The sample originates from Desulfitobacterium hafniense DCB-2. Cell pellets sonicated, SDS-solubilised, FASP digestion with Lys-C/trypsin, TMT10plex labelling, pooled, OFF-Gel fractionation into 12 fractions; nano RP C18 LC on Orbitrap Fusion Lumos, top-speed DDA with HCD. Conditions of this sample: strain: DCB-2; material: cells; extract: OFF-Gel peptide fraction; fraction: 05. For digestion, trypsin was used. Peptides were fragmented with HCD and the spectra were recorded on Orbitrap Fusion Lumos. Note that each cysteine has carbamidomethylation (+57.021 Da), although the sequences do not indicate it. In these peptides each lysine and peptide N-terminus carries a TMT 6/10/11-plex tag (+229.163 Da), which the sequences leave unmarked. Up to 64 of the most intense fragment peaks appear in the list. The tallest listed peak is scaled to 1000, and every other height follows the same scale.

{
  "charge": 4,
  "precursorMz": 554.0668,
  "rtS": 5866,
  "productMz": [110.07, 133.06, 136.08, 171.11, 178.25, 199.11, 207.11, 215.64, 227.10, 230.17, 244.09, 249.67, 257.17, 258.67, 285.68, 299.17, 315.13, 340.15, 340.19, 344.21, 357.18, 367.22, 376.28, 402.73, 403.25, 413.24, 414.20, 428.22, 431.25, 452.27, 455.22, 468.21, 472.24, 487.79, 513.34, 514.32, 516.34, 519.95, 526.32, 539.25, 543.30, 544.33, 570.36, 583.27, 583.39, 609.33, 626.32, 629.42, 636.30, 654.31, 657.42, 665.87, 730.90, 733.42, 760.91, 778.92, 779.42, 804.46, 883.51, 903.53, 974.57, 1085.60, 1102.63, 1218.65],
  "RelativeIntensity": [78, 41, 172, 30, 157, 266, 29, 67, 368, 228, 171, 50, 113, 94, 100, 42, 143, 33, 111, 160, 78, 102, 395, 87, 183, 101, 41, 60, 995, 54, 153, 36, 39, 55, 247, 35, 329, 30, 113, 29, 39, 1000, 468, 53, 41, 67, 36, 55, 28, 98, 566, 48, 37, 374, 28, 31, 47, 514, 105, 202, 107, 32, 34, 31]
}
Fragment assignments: [(376.28, "y1 +K"), (513.34, "y2 +H"), (257.17, "y2++"), (570.36, "y3 +G"), (285.68, "y3++"), (733.42, "y4 +Y"), (367.22, "y4++"), (804.46, "y5 +A"), (402.73, "y5++"), (903.53, "y6 +V"), (452.27, "y6++"), (974.57, "y7 +A"), (487.79, "y7++"), (1102.63, "y8 +Q"), (609.33, "y9++ +D"), (665.87, "y10++ +L"), (778.92, "y12++ +PE"), (344.21, "b1 +N"), (431.25, "b2 +S"), (544.33, "b3 +I"), (657.42, "b4 +L"), (883.51, "b6 +PE"), (1085.60, "y8-NH3"), (543.30, "y8-NH3++"), (413.24, "b2-H2O"), (526.32, "b3-H2O"), (403.25, "a2"), (516.34, "a3"), (629.42, "a4"), (171.11, "int(AV)"), (199.11, "int(PE-CO)"), (227.10, "int(PE)"), (244.09, "int(DQ)"), (299.17, "int(QAV)"), (315.13, "int(DQA)"), (340.19, "int(LPE)"), (357.18, "int(LDQ)"), (414.20, "int(DQAV)"), (428.22, "int(LDQA)"), (455.22, "int(PELD)"), (583.27, "int(PELDQ)"), (654.31, "int(PELDQA)"), (110.07, "imm H"), (136.08, "imm Y"), (230.17, "whole tag"), (779.42, "y12++ M+1")]
First choice: NSILPELDQAVAYGHK
Probability: 0.99
Mods: only the fixed ones
Theoretical neutral mass: 2212.2258 Da
Matched intensity: 91%
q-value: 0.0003
Species: Desulfitobacterium hafniense
Neutral mass: 2212.238 Da
Order not shown by the fragments: P5-E6